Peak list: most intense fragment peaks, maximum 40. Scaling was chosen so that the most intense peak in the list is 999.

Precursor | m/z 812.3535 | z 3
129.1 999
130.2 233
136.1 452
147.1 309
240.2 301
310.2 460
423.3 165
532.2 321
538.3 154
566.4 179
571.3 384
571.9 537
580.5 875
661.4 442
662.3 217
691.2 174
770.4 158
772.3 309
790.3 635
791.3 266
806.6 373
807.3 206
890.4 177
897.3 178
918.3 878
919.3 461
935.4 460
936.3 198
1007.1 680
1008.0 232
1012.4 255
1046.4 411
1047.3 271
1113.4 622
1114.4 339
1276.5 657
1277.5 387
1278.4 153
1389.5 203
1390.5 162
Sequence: ERMDEEQKLYTDDEDDIYK - confident, 99%
Matched intensity: 74% | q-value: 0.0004 | From protein: Secretogranin-2 (SCG2, P13521) | Residues: 217-235 | Species: Homo sapiens | Precursor neutral mass: 2434.039 Da | Order not shown by the fragments: E1-D4, D13-D15
Peak identities:
129.1 999 y1-H2O
130.2 233 n/a
136.1 452 imm(Y)
147.1 309 y1
240.2 301 n/a
310.2 460 y2
423.3 165 y3
532.2 321 b4
538.3 154 y4
566.4 179 n/a
571.3 384 b9-H2O^2+
571.9 537 n/a
580.5 875 b9^2+
661.4 442 n/a
662.3 217 n/a
691.2 174 n/a
770.4 158 n/a
772.3 309 n/a
790.3 635 b6
791.3 266 b6 M+1
806.6 373 prec-H2O^3+
807.3 206 n/a
890.4 177 a7
897.3 178 y7
918.3 878 b7
919.3 461 b7 M+1
935.4 460 n/a
936.3 198 n/a
1007.1 680 b16^2+
1008.0 232 n/a
1012.4 255 y8
1046.4 411 b8
1047.3 271 b8 M+1
1113.4 622 y9
1114.4 339 y9 M+1
1276.5 657 y10
1277.5 387 y10 M+1
1278.4 153 n/a
1389.5 203 y11
1390.5 162 y11 M+1

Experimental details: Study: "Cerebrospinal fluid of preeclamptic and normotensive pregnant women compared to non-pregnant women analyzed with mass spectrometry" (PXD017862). The sample analysed here came from Homo sapiens. Recorded for this sample: material: cerebrospinal fluid. The proteins were cleaved with trypsin. Tandem mass spectra were obtained on Orbitrap Fusion Lumos by means of HCD fragmentation. Fragments were measured at unit resolution, so match them within 0.5 m/z.